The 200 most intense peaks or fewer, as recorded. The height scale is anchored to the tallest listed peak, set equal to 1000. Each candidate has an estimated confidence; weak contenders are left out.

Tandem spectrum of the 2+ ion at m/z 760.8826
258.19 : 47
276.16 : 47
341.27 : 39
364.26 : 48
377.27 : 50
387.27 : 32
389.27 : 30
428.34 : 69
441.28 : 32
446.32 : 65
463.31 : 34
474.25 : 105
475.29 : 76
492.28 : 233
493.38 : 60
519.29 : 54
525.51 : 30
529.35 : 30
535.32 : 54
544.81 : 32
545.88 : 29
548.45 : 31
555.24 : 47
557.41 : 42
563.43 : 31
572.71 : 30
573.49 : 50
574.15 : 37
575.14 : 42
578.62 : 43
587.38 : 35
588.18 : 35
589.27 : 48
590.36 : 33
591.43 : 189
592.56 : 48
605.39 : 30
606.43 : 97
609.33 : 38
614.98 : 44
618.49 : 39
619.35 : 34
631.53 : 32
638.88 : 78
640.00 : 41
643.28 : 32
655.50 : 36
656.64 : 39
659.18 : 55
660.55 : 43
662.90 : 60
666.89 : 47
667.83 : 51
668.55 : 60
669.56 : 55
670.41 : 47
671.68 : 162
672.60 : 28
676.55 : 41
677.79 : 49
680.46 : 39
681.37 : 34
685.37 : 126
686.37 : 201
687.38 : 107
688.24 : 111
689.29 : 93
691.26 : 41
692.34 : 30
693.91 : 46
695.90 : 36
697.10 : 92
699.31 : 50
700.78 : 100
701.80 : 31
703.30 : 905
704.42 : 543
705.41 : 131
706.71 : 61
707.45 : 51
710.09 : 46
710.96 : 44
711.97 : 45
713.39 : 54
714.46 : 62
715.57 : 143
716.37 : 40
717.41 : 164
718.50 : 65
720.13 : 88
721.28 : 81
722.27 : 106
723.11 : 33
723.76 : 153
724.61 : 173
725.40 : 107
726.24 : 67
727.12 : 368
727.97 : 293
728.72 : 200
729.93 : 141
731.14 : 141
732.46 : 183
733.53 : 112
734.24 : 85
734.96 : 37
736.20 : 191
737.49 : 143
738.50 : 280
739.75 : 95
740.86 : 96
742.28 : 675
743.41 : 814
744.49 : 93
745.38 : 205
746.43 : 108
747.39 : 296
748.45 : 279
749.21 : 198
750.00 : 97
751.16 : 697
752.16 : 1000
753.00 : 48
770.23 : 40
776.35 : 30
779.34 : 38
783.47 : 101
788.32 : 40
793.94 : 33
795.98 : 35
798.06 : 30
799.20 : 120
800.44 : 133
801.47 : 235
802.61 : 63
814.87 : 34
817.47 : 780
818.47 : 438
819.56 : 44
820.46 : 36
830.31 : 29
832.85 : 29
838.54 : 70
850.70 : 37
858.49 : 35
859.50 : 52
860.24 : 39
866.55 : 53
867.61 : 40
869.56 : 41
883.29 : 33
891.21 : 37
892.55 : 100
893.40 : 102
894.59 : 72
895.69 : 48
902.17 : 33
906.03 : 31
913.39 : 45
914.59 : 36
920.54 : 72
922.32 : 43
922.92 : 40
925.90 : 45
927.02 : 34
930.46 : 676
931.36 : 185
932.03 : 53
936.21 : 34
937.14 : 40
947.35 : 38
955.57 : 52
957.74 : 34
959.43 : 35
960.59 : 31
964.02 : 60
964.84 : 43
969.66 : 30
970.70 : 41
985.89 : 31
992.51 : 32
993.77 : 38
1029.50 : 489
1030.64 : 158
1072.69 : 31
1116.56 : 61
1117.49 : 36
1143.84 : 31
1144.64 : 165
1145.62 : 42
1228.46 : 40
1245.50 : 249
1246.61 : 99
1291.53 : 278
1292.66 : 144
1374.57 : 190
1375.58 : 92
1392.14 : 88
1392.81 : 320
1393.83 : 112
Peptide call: KTFDVINPSNEEK - very high, 99%
Mods: none | Monoisotopic mass: 1519.7518 Da | Precursor error: -0.8 ppm | Matched intensity: 36% | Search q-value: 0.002 | Source protein: Aldehyde dehydrogenase 5, mitochondrial (ALD5, P40047) | Protein positions: 59-71 | Observed mass: 1519.751 Da
Peaks accounted for:
precursor-H2O^2+: 752.16
y6: 703.30
y7: 817.47
y8: 930.46
y9: 1029.50
y12: 1392.81
y11: 1291.53
b11: 1245.50
b7-NH3: 801.47
b4: 492.28
b6-H2O: 686.37
b12: 1374.57
b5: 591.43
y8 iso1: 931.36
y10: 1144.64
y9 iso1: 1030.64
y11 iso1: 1292.66
b7-H2O: 800.44
y6-H2O: 685.37
y12 iso1: 1393.83
b4-H2O: 474.25
b11 iso1: 1246.61
y5: 606.43
b12 iso1: 1375.58
y12^2+: 697.10
b7-NH3 iso1: 802.61
b10: 1116.56
b4 iso1: 493.38
y4: 519.29
b3: 377.27
y5-NH3: 589.27
b5 iso1: 592.56
y2: 276.16
y2-H2O: 258.19
y10 iso1: 1145.62
b10 iso1: 1117.49

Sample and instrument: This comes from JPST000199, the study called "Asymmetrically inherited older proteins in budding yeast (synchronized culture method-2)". The sample material stems from Saccharomyces cerevisiae. The study seeks yeast proteins whose older copies are preferentially retained by mother cells at division, which may contribute to replicative aging. Virgin G1 cells were grown through one synchronized cycle while newly synthesized proteins were labelled with stable-isotope amino acids; mother and daughter cells were then separated and their proteomes analysed in three datasets, each fractionated. Conditions of this sample: run type: fraction series; material: mother cells; time: one synchronized cell cycle from virgin G1 cells; fraction: 6. Proteolysis: trypsin. Instrument used: LTQ Orbitrap. MS2 resolution: low (0.5 m/z tolerance).